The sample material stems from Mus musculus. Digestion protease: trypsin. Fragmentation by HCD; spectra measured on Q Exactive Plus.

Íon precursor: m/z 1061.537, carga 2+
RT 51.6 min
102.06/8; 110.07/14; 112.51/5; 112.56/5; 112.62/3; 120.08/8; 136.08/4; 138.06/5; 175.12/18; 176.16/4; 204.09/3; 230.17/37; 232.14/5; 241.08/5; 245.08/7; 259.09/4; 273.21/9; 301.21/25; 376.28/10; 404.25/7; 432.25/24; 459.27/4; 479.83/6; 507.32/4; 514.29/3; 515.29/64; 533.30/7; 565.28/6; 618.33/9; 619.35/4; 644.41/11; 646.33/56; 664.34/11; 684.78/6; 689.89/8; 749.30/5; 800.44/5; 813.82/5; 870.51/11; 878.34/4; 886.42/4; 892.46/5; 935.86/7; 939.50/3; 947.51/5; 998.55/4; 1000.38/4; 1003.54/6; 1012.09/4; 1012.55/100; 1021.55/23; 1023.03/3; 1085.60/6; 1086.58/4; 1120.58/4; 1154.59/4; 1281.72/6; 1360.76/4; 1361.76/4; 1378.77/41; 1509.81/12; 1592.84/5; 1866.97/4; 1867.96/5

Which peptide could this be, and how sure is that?
(tmt)-AMT(ph)MPPVSQPEGSIVLR - 99%

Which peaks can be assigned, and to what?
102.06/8 Imm-E; 110.07/14 ?; 112.51/5 ?; 112.56/5 ?; 112.62/3 ?; 120.08/8 ?; 136.08/4 ?; 138.06/5 ?; 175.12/18 y(1); 176.16/4 ?; 204.09/3 ?; 230.17/37 tag ion; 232.14/5 ?; 241.08/5 ?; 245.08/7 ?; 259.09/4 ?; 273.21/9 a(1); 301.21/25 b(1); 376.28/10 ?; 404.25/7 a(2); 432.25/24 b(2); 459.27/4 ?; 479.83/6 ?; 507.32/4 ?; 514.29/3 ?; 515.29/64 b(3)-H3PO4; 533.30/7 ?; 565.28/6 ?; 618.33/9 ?; 619.35/4 ?; 644.41/11 y(6); 646.33/56 b(4)-H3PO4; 664.34/11 ?; 684.78/6 ?; 689.89/8 y(13)++; 749.30/5 ?; 800.44/5 ?; 813.82/5 ?; 870.51/11 y(8); 878.34/4 ?; 886.42/4 ?; 892.46/5 ?; 935.86/7 ?; 939.50/3 b(7)-H3PO4; 947.51/5 ?; 998.55/4 y(9); 1000.38/4 ?; 1003.54/6 ?; 1012.09/4 ?; 1012.55/100 precursor-H3PO4++; 1021.55/23 ?; 1023.03/3 ?; 1085.60/6 y(10); 1086.58/4 ?; 1120.58/4 ?; 1154.59/4 b(9)-H3PO4; 1281.72/6 y(12); 1360.76/4 y(13)-H2O; 1361.76/4 y(13)-H2O isotope; 1378.77/41 y(13); 1509.81/12 y(14); 1592.84/5 y(15)-H3PO4; 1866.97/4 ?; 1867.96/5 ?

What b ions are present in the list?
b1 and b2.